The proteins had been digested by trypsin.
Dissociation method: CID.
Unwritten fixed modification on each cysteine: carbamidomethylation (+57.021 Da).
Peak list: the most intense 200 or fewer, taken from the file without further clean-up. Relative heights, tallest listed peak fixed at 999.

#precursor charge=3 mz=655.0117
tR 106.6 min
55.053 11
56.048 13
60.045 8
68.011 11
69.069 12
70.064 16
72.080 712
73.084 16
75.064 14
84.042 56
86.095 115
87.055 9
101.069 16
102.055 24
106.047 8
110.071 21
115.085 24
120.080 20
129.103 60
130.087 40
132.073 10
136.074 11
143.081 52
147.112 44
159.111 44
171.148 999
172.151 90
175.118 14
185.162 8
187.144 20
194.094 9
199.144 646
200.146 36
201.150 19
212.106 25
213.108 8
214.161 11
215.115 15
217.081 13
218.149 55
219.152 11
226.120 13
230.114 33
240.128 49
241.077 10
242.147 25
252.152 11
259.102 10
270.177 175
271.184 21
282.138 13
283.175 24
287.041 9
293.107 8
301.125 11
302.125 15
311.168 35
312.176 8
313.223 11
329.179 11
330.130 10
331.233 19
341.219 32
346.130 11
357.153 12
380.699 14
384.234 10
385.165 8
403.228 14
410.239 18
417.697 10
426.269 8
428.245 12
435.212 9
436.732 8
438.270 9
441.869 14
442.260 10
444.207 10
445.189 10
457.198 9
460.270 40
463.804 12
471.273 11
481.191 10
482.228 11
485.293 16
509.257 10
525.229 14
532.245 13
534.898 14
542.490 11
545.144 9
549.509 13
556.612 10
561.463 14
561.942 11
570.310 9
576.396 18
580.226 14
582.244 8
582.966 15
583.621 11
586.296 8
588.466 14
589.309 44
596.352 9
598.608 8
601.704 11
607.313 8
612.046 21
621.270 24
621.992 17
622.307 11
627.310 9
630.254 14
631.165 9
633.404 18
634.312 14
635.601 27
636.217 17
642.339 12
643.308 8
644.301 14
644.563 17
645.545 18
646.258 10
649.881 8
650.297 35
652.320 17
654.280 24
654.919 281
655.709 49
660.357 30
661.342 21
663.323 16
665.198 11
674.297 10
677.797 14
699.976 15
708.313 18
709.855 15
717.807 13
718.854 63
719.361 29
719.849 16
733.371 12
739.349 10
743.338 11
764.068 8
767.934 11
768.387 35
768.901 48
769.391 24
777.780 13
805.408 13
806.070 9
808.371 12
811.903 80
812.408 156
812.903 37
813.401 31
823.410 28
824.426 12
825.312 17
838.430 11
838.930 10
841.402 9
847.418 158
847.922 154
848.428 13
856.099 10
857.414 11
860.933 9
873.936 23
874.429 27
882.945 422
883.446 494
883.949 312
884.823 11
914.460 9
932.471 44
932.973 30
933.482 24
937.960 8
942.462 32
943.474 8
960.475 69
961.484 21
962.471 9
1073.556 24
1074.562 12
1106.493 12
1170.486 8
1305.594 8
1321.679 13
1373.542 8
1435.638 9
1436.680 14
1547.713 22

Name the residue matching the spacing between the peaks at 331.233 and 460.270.
Here the gap is 129.037, a match for glutamate (E) with its residue mass of 129.043.

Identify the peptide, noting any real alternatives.
VVAASVDTFLHYAEEIAK, almost certain

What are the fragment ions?
60.045,imm S
72.080,imm V
73.084,imm V isotope
86.095,imm L/I
102.055,imm E
110.071,imm H
115.085,internal AA-28
120.080,imm F
130.087,y(1)-17
136.074,imm Y
143.081,internal AA
147.112,y(1)
171.148,a(2)
172.151,a(2) isotope
199.144,b(2)
200.146,b(2) isotope
217.081,internal DT
218.149,y(2)
219.152,y(2) isotope
230.114,internal AAS
242.147,internal VAA
270.177,b(3)
313.223,y(3)-18
329.179,internal VAAS
330.130,internal AEE
331.233,y(3)
341.219,b(4)
410.239,b(5)-18
428.245,b(5)
442.260,y(4)-18
460.270,y(4)
589.309,y(5)
642.339,b(7)
660.357,y(6)
661.342,y(11)^2
709.855,y(12)-18^2
718.854,y(12)^2
719.361,y(12)^2 isotope
768.387,y(13)^2
805.408,y(7)-18
811.903,y(14)^2
812.408,y(14)^2 isotope
812.903,y(14)^2 2nd isotope
813.401,y(14)^2 3rd isotope
823.410,y(7)
838.430,y(15)-18^2
838.930,y(15)-18^2 isotope
847.418,y(15)^2
847.922,y(15)^2 isotope
848.428,y(15)^2 2nd isotope
873.936,y(16)-18^2
874.429,y(16)-17^2
882.945,y(16)^2
883.446,y(16)^2 isotope
883.949,y(16)^2 2nd isotope
932.471,y(17)^2
932.973,y(17)^2 isotope
933.482,y(17)^2 2nd isotope
942.462,y(8)-18
960.475,y(8)
961.484,y(8) isotope
1073.556,y(9)
1074.562,y(9) isotope
1321.679,y(11)
1436.680,y(12)

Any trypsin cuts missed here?
Missed sites: 0.